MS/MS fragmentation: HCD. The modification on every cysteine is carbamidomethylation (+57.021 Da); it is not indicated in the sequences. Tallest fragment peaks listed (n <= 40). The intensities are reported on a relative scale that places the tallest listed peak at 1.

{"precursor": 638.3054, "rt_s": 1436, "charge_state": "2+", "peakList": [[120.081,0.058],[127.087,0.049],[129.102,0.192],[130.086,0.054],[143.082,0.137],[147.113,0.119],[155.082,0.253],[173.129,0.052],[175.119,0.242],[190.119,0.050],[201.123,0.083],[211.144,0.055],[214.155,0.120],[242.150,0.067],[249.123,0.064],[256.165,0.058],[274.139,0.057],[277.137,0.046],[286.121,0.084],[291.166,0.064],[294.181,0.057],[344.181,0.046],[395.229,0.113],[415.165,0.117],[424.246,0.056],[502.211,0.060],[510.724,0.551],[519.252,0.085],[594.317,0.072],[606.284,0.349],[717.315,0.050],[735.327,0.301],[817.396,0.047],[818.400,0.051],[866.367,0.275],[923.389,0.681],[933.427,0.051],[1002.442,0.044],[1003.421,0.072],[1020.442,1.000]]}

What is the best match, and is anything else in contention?
* AALPGMESTQDR | 99%

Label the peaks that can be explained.
1020.442 → y9
923.389 → y8
510.724 → y9++
606.284 → y5
735.327 → y6
866.367 → y7
155.082 → internal-PG
175.119 → y1
143.082 → b2
415.165 → internal-PGME
519.252 → y4
286.121 → internal-PGM
1003.421 → y9-NH3
502.211 → y9-NH3++
256.165 → b3
211.144 → internal-LP
717.315 → y6-H2O
127.087 → internal-PG-CO